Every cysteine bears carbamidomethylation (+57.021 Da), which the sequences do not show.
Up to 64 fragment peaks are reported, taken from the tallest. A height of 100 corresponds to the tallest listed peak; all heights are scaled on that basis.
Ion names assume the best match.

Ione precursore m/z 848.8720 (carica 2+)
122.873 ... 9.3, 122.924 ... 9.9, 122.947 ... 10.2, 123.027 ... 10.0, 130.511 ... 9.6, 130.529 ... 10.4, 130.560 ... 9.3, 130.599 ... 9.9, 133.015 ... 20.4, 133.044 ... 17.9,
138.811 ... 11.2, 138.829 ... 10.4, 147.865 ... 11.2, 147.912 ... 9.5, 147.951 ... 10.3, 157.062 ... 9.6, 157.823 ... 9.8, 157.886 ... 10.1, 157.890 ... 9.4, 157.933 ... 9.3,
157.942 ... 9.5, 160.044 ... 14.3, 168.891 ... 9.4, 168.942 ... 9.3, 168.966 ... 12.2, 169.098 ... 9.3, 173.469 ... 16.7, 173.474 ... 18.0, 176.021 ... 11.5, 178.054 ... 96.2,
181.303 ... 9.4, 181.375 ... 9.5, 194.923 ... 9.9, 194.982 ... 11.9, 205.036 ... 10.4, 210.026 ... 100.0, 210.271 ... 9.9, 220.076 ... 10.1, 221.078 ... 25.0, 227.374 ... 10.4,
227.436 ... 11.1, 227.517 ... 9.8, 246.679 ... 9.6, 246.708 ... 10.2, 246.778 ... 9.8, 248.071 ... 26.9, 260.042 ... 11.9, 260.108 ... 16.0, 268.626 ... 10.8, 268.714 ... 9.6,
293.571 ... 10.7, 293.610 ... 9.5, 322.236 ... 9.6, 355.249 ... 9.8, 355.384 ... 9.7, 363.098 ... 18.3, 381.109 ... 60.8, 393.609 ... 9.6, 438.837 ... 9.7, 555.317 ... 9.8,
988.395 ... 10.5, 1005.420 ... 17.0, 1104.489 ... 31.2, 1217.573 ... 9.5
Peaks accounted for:
mz,ion
133.044,C(cam) immonium
221.078,y2
363.098,y3-H2O
381.109,y3
988.395,b9-NH3
1005.420,b9
1104.489,b10
1217.573,b11
First choice: VGDDLEFDNVLVCSD (prob. 90%)
Elemental formula: C71H109N17O29S
Calculated mass: 1695.7298 Da
Error: -0.2 ppm
Matched intensity: 19%
Cleavages seen: 5 of 14
From protein: Large ribosomal subunit protein bL21 (rplU, Q1PY03)
Location: 30-44
Taxon: Kuenenia stuttgartiensis
Termini: one end was not made by the enzyme

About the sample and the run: Sample: Candidatus Kuenenia stuttgartensis. Cell extract of the anammox bacterium Kuenenia stuttgartiensis strain CSTR1 was separated by size exclusion chromatography into 0.5 mL fractions. Each fraction and the crude extract were analysed by shotgun proteomics to map protein elution profiles. Sample details: run type: fraction series; strain: CSTR1; material: cell extract; extract: size exclusion fraction F4 (0.5 mL); fraction: F4. Cleaved with trypsin. Fragmentation by HCD; spectra measured on Orbitrap Fusion.